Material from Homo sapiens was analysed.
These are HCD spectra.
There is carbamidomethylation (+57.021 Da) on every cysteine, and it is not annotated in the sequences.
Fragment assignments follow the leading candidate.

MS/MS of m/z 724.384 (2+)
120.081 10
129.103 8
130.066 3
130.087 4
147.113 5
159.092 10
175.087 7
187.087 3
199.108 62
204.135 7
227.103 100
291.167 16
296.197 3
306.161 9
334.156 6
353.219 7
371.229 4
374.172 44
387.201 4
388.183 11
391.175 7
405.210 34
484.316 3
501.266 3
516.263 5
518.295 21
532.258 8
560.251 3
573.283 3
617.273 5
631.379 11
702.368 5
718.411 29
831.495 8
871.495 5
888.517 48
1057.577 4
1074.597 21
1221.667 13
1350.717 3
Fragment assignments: 147.113 y1 | 204.135 y2 | 291.167 y3 | 405.210 y4 | 518.295 y5 | 631.379 y6 | 718.411 y7 | 831.495 y8 | 888.517 y9 | 1074.597 y10 | 1221.667 y11 | 1350.717 y12 | 227.103 b2 | 374.172 b3 | 560.251 b4 | 617.273 b5 | 129.103 y1-18 | 130.087 y1-17 | 387.201 y4-18 | 388.183 y4-17 | 501.266 y5-17 | 871.495 y9-17 | 1057.577 y10-17 | 199.108 a2 | 532.258 a4 | 306.161 internal FW-28 | 334.156 internal FW | 371.229 internal GLSL | 391.175 internal FWG | 120.081 immonium F | 159.092 immonium W
Proposed peptide: PEFWGLSLINSGK
Assignment confidence: 99%
Lower-ranked matches: none found
Modified residues: none
Formula: C68H102N16O19
Calculated monoisotopic mass: 1446.7507 Da
Intensity explained: 93%
Bond coverage: 12 of 12